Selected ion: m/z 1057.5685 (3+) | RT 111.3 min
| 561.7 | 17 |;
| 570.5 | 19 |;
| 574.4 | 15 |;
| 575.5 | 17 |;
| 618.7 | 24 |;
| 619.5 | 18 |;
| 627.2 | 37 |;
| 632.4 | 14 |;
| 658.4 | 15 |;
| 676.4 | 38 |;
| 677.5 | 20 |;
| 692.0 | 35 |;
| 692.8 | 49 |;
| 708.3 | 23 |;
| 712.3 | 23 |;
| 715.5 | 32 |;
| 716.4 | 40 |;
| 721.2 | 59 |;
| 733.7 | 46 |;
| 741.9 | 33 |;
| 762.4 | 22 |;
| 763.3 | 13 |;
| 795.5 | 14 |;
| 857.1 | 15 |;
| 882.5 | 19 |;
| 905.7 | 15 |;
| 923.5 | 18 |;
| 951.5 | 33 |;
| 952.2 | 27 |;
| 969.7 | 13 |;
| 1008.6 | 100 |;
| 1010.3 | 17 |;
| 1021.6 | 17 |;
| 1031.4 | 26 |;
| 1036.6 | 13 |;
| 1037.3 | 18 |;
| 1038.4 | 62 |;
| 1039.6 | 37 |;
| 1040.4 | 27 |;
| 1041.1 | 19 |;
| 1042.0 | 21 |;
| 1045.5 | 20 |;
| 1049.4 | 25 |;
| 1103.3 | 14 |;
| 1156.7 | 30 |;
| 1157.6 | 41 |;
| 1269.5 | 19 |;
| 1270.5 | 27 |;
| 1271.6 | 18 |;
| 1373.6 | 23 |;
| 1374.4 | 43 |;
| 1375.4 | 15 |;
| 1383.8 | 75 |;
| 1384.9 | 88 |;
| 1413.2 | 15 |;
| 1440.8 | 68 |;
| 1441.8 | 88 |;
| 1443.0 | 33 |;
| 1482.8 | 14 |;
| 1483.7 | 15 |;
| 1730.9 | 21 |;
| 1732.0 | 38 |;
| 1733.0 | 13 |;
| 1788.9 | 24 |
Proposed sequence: (+304.21)-NFSGTASTSLLGPPPGLLTPPVATELSQN (90%)
Chemical formula: C135[13C]7H229N33[15N]2O46
Theoretical neutral mass: 3169.6831 Da
Mass error: +0.2 ppm
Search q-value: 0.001
Taxon: Homo sapiens
Stretches of unproven order: N1-A6, T8-S9, T19-V22, A23-N29
Labelled peaks: 762.4 = y7, 1156.7 = y11, 1730.9 = y17, 882.5 = b6, 969.7 = b7, 1157.6 = b9, 1270.5 = b10, 1383.8 = b11, 1440.8 = b12, 1732.0 = b15, 1788.9 = b16, 951.5 = b17^2+ or b7-H2O, 763.3 = y7 M+1, 1271.6 = b10 M+1, 1733.0 = b15 M+1

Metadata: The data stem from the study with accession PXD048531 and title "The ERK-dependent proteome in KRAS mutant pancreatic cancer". Taxon: Homo sapiens. The study maps ERK-dependent protein and phosphosite changes in KRAS mutant pancreatic cancer cell lines treated with the selective ERK1/2 inhibitor SCH772984 or DMSO for 1 and 24 h. Each cell line forms one TMTpro 16-plex set (quadruplicates per condition and time), fractionated by high-pH reversed phase and analysed for global proteome and Fe-NTA/TiO2-enriched phosphoproteome. The sample: material: cultured cells; health: pancreatic ductal adenocarcinoma (KRAS mutant); extract: total peptides (global proteome); multiplexed conditions: SCH772984 1 uM vs vehicle (DMSO), 1 h and 24 h; fraction: 16. Peptides were produced with trypsin as the protease. Instrument: Orbitrap Fusion Lumos, CID. Fragment masses are of low resolution, good to about 0.5 m/z.